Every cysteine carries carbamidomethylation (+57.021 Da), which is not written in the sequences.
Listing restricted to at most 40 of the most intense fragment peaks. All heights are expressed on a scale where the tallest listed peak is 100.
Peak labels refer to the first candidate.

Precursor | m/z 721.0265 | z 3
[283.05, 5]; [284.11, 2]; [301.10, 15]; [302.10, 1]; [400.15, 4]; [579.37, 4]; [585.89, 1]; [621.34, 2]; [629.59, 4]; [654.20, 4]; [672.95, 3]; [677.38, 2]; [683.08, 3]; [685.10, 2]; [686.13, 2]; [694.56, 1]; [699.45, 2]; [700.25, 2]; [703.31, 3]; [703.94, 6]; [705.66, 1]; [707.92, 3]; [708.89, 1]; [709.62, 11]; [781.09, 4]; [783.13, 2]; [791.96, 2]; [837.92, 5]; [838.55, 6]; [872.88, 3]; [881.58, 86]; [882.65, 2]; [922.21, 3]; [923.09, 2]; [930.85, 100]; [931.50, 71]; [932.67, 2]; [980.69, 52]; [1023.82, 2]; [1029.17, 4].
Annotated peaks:
mz,ion
283.05,b3-H2O
301.10,b3
400.15,b4
579.37,y5
629.59,y11(2+)
654.20,y18(3+)
672.95,y12(2+)
683.08,y19(3+)
781.09,y14(2+)
791.96,b15(2+)
837.92,y15(2+)
881.58,y16(2+)
930.85,y17(2+)
980.69,y18(2+)
Call: NSVVSNESSSLNHNISFLGR
Confidence in the match: 0.99
Runners-up: -
Mods: none
Elemental formula: C90H145N29O33
Theoretical neutral mass: 2160.0560 Da
Explained intensity: 68%
Backbone bonds with an ion: 9 of 19
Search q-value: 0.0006
Observed mass: 2160.058 Da
Stretches of unproven order: E7-S8, S10-I15, S16-R20

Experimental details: Organism(s): Oryza sativa. Sample conditions: material: undifferentiated cultured cells; extract: tryptic digest; fraction: IEF fraction 4. Digestion was done with trypsin. Spectra were acquired on LTQ Orbitrap. MS2 resolution: low (0.5 m/z tolerance).